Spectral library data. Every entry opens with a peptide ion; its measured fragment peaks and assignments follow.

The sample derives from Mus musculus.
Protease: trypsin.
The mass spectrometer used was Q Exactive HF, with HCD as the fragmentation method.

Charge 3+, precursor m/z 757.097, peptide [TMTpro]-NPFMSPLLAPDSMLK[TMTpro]
419.2590[999] "b1"
451.3221[872] "y1"
881.4562[806] "b5"
564.4070[640] "y2"
863.4457[639] "b5-H2O"
663.3824[637] "b3"
994.5616[608] "y6"
794.4240[515] "b4"
432.2260[417]
1091.5948[350] "b7"
300.1202[328] "internal-PDS"
782.4813[302] "y4"
183.1501[281] "internal-PL-CO"
213.0881[279] "internal-PD"
211.1451[241] "internal-PL"
332.1943[230]
318.1967[194]
695.4485[166] "y3"
897.5087[157] "y5"
258.6601[153]
324.2296[144] "internal-PLL"
397.7150[144]
441.2315[141]
185.0930[139] "internal-SP"
282.1096[133] "internal-PDS-H2O"
635.3870[130] "a3"
298.1776[115] "internal-SPL"
104.0538[109] "M immonium"
230.1713[106]
516.3129[94] "b2"
480.7526[91]
1065.5996[88] "y7"
431.1620[86] "internal-PDSM"
305.2151[82] "tag ion"
1204.6787[77] "b8"
497.7838[68] "y6²⁺"
445.1920[64]
766.4282[63] "a4"
1063.5972[62] "a7"
201.0704[58]
Reliability: 99%

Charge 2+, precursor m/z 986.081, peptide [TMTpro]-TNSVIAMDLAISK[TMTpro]
706.4084[999] "b4"
538.3539[888] "y2"
819.4933[803] "b5"
607.3392[741] "b3"
1136.5988[658] "b8"
890.5297[580] "b6"
651.4392[538] "y3"
678.4133[422] "a4"
451.3208[413] "y1"
1249.6833[310] "b9"
835.5612[308] "y5"
722.4763[306] "y4"
520.3072[306] "b2"
305.2147[294] "tag ion"
406.2625[275] "b1"
1152.6678[248] "y8"
1320.7195[234] "b10"
233.1808[215]
579.3444[203] "a3"
1021.5717[193] "b7"
688.3973[191] "b4-H2O"
1081.6322[175] "y7"
950.5862[168] "y6"
230.1708[166]
1810.0122[163]
232.1775[160]
589.3295[134] "b3-H2O"
502.2348[104]
431.1976[104] "internal-IAMD"
1434.8077[103]
791.4989[99] "a5"
1265.7477[98] "y9"
1421.2759[81]
318.1131[58] "internal-AMD"
388.2889[55]
1433.8042[53] "b11"
1817.0181[45]
410.2499[43]
1119.5737[41] "b8-NH3"
615.3187[40]
Reliability: 99%

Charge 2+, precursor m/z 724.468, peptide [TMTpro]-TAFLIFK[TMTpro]
302.8212[999]
1419.3839[947]
737.4563[828] "b4"
624.3722[814] "b3"
354.8384[666]
477.3031[426] "b2"
850.5420[392] "b5"
711.4775[358] "y3"
406.2638[334] "b1"
354.8283[311]
620.7825[310]
1419.2898[306]
1468.2994[277]
459.8445[267]
1228.9713[265]
773.9033[261]
1073.8762[260]
598.3919[258] "y2"
676.3175[257]
1263.4374[246]
393.4725[243]
466.4146[236]
105.2842[234]
574.8440[233]
675.2082[228]
310.2327[201]
103.4148[197]
230.9142[193]
284.7201[193]
155.2402[188]
205.9500[185]
194.3256[180]
151.0968[171]
152.8324[166]
Reliability: 95%

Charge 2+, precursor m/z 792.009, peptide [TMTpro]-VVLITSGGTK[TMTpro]
404.2834[999] "b1"
503.3526[871] "b2"
616.4373[819] "b3"
854.4933[523] "y6"
729.5220[409] "b4"
376.2885[357] "a1"
753.4453[314] "y5"
305.2146[312] "tag ion"
666.4131[274] "y4"
451.3208[258] "y1"
230.1707[255]
967.5775[249] "y7"
1080.6616[227] "y8"
1427.8872[214]
1179.7308[192] "y9"
1426.8840[163]
830.5700[147] "b5"
1422.8698[145]
609.3911[138] "y3"
1425.8826[136]
1421.8741[111]
552.3694[90] "y2"
588.4423[83] "a3"
812.5609[61] "b5-H2O"
233.1809[61]
475.3572[57] "a2"
701.5266[54] "a4"
388.2884[53]
836.4827[51] "y6-H2O"
502.3500[45]
899.5900[44] "b6-H2O"
232.1774[44]
403.2796[44]
1420.8774[43]
1031.6479[43] "b8"
917.6005[42] "b6"
1353.8407[42]
1278.7981[37]
1132.6936[36] "b9"
615.4363[33]
Reliability: 99%

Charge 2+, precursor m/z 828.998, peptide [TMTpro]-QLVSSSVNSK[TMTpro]
433.2746[999] "b1"
546.3598[832] "b2"
645.4291[664] "b3"
652.3984[485] "y3"
1012.5648[473] "y7"
230.1711[349]
1501.8690[322]
305.2154[282] "tag ion"
451.3215[247] "y1"
1499.8606[242]
732.4622[241] "b4"
538.3542[235] "y2"
1224.7168[202] "y9"
925.5334[194] "y6"
1496.8540[180]
1111.6331[176] "y8"
1498.8577[175]
518.3646[175] "a2"
1119.6393[174] "b8"
838.4996[170] "y5"
751.4657[169] "y4"
906.5253[169] "b6"
987.5843[164] "b7-H2O"
1495.8448[161]
888.5142[156] "b6-H2O"
819.4950[153] "b5"
405.2791[145] "a1"
617.4332[122] "a3"
388.2898[108]
1484.8434[105]
1005.5951[101] "b7"
1352.7740[91]
801.4811[86] "b5-H2O"
1421.4083[84]
820.4863[79] "p-NH3²⁺"
248.1946[72]
355.3446[44]
233.1811[42]
1478.8292[42]
1206.6703[40] "b9"
Reliability: 99%